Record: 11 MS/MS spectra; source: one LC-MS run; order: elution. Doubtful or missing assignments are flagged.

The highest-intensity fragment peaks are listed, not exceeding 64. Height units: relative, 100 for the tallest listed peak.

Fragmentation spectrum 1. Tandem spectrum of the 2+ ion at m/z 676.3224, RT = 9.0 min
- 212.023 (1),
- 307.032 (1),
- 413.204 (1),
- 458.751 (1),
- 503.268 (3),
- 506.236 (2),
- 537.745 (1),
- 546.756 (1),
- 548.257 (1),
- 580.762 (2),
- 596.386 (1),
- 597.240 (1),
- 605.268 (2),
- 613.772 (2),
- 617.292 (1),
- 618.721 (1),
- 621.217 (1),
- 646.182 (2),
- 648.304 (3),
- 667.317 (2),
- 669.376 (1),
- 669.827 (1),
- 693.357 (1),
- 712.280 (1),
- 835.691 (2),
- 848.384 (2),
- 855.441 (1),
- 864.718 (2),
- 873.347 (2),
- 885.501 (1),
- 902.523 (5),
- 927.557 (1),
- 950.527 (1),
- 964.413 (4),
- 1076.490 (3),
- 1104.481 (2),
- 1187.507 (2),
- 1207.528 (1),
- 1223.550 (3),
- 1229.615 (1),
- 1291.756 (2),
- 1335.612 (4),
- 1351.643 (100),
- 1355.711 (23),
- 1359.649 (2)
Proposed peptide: KMKDDVEEETK (good, 85%)
Elemental formula: C55H94N14O23S
Calculated mass: 1350.6337 Da
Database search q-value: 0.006
Stretches of unproven order: D5-E7, T10-K11
Peak identities:
503.268: b4
506.236: y4
537.745: y9-H2O++
546.756: y9++
667.317: p-H2O++
964.413: y8
1076.490: a9
1104.481: b9
1187.507: b10-H2O
1223.550: y10
1351.643: p

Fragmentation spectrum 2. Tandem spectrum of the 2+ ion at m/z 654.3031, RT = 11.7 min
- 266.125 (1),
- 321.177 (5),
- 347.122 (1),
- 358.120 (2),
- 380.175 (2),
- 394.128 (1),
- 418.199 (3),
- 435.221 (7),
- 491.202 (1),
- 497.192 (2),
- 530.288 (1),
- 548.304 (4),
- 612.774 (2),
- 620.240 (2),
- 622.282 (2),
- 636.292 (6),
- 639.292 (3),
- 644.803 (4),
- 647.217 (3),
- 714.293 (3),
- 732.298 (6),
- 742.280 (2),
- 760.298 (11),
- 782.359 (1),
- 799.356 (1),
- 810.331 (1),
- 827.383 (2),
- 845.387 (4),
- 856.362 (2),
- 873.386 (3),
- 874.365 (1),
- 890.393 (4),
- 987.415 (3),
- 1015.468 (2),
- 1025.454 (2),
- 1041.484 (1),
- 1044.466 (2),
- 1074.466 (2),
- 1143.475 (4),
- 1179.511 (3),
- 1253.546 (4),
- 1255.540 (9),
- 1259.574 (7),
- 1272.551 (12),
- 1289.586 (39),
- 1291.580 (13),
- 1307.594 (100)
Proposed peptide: no peptide assigned

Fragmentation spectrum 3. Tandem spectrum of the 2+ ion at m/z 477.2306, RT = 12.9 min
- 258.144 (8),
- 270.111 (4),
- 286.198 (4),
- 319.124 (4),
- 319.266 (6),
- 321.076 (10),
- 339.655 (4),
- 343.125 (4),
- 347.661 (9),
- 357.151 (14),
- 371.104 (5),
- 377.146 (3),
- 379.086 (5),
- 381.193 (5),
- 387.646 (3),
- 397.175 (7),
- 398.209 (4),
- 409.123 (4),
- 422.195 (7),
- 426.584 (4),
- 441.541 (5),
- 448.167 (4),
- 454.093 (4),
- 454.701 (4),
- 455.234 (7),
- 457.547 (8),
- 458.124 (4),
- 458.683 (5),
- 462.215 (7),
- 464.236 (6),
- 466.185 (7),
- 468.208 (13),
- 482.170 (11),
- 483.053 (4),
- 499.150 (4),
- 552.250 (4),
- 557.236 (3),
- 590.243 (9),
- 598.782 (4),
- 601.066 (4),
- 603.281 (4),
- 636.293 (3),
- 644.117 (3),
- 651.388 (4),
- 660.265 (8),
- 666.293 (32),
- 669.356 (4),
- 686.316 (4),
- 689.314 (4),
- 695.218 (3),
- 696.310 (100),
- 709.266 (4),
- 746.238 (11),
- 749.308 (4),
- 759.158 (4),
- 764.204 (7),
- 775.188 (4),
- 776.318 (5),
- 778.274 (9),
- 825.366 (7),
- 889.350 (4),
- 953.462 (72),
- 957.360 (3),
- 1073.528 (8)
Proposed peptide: no confident match

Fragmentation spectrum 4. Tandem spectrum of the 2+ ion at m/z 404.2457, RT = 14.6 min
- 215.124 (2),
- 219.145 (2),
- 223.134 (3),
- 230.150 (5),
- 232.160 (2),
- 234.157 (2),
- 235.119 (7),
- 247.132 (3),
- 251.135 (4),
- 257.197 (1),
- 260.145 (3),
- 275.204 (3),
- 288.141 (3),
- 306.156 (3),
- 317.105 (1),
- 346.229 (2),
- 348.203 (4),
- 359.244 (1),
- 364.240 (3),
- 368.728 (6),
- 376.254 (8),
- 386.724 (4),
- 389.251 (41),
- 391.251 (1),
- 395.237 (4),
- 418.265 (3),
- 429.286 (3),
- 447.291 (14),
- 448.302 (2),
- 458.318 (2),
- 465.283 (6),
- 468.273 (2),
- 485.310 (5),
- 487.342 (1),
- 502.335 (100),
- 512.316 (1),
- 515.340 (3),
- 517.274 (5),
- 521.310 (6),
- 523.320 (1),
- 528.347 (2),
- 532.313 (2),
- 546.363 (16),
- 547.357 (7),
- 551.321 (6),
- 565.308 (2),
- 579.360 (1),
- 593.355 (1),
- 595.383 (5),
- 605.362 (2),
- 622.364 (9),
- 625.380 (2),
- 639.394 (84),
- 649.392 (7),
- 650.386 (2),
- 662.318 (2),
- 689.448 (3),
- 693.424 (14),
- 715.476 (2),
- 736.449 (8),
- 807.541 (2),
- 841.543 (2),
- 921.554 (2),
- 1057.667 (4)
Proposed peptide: APHLITR (tentative, 55%)
Peak identities:
235.119: internal PH
306.156: b3
348.203: internal PHL
368.728: y6++
389.251: y3
395.237: p-H2O++
465.283: internal HLIT
485.310: y4-NH3
502.335: y4
622.364: y5-NH3
639.394: y5
736.449: y6

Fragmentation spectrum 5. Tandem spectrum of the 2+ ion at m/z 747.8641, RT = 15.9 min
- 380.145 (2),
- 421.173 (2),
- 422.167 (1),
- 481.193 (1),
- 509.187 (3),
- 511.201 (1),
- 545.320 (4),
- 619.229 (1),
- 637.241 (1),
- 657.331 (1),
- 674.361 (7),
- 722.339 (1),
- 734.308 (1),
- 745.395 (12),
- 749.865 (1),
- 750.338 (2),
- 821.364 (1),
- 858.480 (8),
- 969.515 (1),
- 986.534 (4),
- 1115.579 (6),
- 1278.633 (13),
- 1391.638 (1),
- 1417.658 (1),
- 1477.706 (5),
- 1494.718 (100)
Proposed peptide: no peptide assigned
Part of the spectrum fits: SQYEQLAEQNRK, charge 2, m/z 747.37; its peaks: y5 674.361, y6 745.395, y7 858.480, y8 986.534, y9 1115.579

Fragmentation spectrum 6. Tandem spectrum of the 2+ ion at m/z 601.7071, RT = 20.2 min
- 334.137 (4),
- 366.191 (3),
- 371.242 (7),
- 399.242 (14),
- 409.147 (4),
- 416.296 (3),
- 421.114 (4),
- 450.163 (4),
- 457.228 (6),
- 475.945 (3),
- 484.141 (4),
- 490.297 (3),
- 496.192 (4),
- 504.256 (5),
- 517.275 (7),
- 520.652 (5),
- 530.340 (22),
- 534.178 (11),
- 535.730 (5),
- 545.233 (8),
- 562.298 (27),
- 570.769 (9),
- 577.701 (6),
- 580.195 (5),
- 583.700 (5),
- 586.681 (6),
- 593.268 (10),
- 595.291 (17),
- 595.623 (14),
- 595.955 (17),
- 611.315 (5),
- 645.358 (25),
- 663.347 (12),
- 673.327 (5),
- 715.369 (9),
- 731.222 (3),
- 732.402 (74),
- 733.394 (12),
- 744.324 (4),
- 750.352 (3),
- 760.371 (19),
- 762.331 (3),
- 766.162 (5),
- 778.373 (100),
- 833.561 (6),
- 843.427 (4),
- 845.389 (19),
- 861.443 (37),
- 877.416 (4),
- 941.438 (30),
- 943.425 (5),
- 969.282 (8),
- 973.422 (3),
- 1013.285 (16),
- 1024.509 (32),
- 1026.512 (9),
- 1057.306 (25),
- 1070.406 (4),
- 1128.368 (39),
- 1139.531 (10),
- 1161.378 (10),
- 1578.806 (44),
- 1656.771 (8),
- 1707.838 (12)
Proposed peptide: unidentified
Part of the spectrum fits: RELYTDYESDNLRK, charge 3, m/z 601.29; its peaks: y3 416.296, y4 530.340, b4 562.298, b5 663.347, y6 732.402, b6 778.373, y7 861.443, b7 941.438, y8 1024.509, y9 1139.531

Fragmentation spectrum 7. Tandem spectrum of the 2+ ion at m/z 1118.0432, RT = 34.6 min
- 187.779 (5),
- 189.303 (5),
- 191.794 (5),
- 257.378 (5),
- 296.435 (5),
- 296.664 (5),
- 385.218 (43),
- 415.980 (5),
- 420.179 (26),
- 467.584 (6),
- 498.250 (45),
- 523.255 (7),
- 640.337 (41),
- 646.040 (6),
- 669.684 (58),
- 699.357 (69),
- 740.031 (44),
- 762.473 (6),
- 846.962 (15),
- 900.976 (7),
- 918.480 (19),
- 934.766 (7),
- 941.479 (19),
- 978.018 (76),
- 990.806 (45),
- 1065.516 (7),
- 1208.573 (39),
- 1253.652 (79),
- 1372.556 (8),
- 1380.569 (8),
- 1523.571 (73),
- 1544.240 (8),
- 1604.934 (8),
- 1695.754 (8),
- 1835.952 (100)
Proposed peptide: no reliable match

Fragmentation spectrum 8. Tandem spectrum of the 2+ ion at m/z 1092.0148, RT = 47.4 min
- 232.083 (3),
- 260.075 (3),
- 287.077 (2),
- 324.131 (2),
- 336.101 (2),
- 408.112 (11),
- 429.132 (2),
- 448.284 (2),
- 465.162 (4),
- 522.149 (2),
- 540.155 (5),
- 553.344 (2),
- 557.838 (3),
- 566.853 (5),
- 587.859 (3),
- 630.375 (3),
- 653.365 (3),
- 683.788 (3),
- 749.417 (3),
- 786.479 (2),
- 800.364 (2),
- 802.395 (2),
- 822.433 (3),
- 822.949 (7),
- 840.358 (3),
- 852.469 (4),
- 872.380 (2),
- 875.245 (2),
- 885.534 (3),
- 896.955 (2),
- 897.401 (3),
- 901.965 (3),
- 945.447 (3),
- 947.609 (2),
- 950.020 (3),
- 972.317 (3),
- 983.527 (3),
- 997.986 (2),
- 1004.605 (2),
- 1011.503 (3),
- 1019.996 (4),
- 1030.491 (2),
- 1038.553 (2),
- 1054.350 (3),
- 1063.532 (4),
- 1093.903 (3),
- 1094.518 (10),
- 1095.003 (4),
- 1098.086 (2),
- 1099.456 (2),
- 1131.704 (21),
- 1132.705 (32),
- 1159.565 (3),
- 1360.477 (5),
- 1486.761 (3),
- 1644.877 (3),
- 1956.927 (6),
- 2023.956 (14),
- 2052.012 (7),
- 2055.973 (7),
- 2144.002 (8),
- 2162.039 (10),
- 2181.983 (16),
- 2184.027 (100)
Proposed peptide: none found

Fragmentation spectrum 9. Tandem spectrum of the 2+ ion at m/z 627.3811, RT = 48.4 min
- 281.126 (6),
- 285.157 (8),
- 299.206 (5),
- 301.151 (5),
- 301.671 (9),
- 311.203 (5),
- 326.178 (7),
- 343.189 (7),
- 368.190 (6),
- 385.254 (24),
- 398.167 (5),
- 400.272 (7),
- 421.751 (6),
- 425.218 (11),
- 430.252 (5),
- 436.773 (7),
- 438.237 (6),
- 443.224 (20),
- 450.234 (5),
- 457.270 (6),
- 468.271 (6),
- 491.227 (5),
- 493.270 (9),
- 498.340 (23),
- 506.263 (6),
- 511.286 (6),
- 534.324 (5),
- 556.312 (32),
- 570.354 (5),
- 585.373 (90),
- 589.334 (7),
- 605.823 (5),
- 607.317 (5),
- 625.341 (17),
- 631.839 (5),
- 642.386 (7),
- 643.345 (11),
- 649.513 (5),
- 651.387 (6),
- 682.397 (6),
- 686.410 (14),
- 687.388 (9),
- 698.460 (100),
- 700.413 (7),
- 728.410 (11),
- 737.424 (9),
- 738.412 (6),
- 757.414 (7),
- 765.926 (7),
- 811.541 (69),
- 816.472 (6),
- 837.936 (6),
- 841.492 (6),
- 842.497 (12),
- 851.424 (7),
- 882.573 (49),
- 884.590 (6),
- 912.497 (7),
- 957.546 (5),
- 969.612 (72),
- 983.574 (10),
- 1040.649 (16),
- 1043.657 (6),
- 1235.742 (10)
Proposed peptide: unassigned

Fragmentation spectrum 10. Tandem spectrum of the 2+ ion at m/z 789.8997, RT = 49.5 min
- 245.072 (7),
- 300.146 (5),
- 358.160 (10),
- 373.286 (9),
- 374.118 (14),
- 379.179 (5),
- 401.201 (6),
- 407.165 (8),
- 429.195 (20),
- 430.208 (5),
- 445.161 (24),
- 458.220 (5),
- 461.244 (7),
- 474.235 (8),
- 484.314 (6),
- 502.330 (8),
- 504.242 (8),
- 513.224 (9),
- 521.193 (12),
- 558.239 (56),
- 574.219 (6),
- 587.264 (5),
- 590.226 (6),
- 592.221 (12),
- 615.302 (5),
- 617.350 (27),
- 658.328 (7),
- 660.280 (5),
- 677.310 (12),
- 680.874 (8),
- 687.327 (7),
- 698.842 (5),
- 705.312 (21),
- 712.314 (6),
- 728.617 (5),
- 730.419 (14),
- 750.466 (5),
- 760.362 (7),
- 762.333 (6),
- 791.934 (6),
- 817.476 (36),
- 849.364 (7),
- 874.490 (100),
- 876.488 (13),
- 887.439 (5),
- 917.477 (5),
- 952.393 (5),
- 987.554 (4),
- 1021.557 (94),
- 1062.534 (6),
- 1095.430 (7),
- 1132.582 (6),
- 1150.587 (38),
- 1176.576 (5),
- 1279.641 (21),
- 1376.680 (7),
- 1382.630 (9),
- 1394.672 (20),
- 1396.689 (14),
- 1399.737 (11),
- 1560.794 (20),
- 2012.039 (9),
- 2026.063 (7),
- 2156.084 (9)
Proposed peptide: unknown

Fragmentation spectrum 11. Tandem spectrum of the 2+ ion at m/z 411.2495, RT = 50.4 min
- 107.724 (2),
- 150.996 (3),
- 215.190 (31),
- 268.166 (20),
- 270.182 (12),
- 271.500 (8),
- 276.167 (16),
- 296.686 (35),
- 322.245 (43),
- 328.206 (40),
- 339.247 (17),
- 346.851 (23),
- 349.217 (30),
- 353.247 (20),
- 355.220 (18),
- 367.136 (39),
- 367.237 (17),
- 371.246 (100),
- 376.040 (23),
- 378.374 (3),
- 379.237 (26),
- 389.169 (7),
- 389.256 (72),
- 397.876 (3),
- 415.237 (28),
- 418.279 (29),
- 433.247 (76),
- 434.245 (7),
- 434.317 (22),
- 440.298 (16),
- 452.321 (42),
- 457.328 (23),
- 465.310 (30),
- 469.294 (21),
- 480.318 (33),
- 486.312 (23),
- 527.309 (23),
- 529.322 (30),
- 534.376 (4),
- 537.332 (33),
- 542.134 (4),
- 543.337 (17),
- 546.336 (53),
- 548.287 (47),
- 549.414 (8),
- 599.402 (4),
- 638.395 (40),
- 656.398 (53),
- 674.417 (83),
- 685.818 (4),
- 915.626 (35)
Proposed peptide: unidentified

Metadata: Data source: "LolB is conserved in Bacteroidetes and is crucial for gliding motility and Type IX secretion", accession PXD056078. Sample source (organism): Flavobacterium johnsoniae. Proteins were proteolysed with trypsin. The instrument was timsTOF Pro.